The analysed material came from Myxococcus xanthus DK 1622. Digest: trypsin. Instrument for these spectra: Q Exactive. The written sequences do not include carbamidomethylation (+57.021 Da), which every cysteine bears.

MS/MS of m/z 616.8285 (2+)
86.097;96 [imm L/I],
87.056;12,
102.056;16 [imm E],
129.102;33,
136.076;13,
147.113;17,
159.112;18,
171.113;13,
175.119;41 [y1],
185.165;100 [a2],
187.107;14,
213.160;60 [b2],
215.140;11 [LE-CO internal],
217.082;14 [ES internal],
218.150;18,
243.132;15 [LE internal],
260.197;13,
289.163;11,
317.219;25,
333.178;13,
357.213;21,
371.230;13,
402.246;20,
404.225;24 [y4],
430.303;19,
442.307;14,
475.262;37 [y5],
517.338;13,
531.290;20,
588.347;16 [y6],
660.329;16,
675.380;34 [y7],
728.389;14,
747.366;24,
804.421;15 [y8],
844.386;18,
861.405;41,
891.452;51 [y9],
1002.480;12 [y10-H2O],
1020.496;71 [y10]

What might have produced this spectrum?
#1 VLESESIAGATR, probability 99%

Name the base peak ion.
m/z 185.165: a2, the first 2 residues (VL), charge 1+, minus CO.

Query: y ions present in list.
y1, y4, y5, y6, y7, y8, y9 and y10.

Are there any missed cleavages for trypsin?
There are none.